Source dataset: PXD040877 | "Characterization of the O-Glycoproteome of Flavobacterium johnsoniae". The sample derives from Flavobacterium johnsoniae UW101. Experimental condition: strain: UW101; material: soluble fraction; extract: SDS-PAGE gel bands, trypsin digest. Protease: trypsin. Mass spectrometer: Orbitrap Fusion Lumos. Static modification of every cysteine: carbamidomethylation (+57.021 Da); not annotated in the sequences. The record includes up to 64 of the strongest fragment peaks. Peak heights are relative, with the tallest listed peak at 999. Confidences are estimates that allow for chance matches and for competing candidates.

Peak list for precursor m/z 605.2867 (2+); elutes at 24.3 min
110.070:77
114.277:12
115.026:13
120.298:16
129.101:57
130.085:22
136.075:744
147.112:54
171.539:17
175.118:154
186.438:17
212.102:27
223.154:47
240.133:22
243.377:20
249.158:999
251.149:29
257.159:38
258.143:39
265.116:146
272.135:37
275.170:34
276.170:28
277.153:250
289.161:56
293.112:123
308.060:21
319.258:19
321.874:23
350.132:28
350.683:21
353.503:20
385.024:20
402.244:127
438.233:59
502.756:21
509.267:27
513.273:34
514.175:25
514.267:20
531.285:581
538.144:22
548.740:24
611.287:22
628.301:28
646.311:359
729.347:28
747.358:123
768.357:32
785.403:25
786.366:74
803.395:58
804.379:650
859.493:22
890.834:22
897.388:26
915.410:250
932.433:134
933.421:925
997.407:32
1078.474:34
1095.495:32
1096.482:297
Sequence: IYEGTN[Deamidated]EINR - 99%
Mass error: -7.0 ppm
Share of listed intensity explained: 83%
Bond coverage: 9 of 9
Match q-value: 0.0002
Protein match: Acyl-CoA dehydrogenase domain protein (Fjoh_4756, A5FAM0)
Protein positions: 407-416
Measured neutral mass: 1208.559 Da
Residues the ladder does not order: none
Assignments:
110.070:77 none
114.277:12 none
115.026:13 none
120.298:16 none
129.101:57 none
130.085:22 none
136.075:744 imm(Y)
147.112:54 none
171.539:17 none
175.118:154 y1
186.438:17 none
212.102:27 none
223.154:47 none
240.133:22 none
243.377:20 none
249.158:999 a2
251.149:29 none
257.159:38 none
258.143:39 none
265.116:146 YE-28 internal
272.135:37 y2-17
275.170:34 none
276.170:28 none
277.153:250 b2
289.161:56 y2
293.112:123 YE internal
308.060:21 none
319.258:19 none
321.874:23 none
350.132:28 YEG internal
350.683:21 none
353.503:20 none
385.024:20 none
402.244:127 y3
438.233:59 none
502.756:21 none
509.267:27 none
513.273:34 y4-18
514.175:25 none
514.267:20 none
531.285:581 y4
538.144:22 none
548.740:24 y9^2
611.287:22 none
628.301:28 y5-18
646.311:359 y5
729.347:28 y6-18
747.358:123 y6
768.357:32 none
785.403:25 none
786.366:74 y7-18
803.395:58 none
804.379:650 y7
859.493:22 none
890.834:22 none
897.388:26 none
915.410:250 y8-18
932.433:134 none
933.421:925 y8
997.407:32 none
1078.474:34 y9-18
1095.495:32 none
1096.482:297 y9